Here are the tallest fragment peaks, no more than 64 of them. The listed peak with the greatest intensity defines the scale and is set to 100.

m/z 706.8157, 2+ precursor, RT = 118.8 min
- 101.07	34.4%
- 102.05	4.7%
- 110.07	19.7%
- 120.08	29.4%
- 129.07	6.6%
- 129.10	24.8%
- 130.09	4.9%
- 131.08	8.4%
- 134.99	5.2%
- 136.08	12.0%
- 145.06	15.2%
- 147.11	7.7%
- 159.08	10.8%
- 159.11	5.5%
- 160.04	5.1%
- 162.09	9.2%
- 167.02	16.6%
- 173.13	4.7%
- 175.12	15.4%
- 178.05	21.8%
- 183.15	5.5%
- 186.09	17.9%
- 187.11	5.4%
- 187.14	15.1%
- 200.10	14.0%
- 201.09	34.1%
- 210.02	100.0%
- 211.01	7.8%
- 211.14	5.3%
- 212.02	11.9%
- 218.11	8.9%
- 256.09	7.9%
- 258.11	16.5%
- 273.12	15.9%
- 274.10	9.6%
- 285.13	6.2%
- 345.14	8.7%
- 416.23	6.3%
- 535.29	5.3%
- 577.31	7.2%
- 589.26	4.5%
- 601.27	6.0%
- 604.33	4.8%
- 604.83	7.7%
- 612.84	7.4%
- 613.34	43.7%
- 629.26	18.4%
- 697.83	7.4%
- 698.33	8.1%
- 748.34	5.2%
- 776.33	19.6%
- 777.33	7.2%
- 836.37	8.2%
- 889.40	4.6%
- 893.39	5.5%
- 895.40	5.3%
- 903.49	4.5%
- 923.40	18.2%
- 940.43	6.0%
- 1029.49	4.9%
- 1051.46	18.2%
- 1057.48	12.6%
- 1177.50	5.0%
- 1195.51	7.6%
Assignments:
101.07: Imm-Q
110.07: Imm-H
120.08: Imm-F
131.08: a2
159.08: b2
200.10: y2-H2O
201.09: y2-NH3
218.11: y2
256.09: b3-H2O
258.11: y3-NH3
273.12: int. QSG
274.10: b3
345.14: b4
589.26: b11-H2O^2
601.27: a6
629.26: b6
748.34: a7
776.33: b7
895.40: a8
923.40: b8
1051.46: b9
1177.50: b11-H2O
1195.51: b11
Plausible peptides:
- ASDAFHFFQSGQA - secure, 99%
Modifications: none | Chemical formula: C64H85N17O20 | Calculated mass: 1411.6157 Da | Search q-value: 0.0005 | Precursor neutral mass: 1411.617 Da | Termini: one end was not made by the enzyme | Order not fixed by the main ion series: A1-S2, F5-H6, S10-G11, Q12-A13

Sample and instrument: Species in the dataset: Homo sapiens and Mus musculus. Protein digestion was performed with trypsin. Measurements were performed with Q Exactive as the instrument.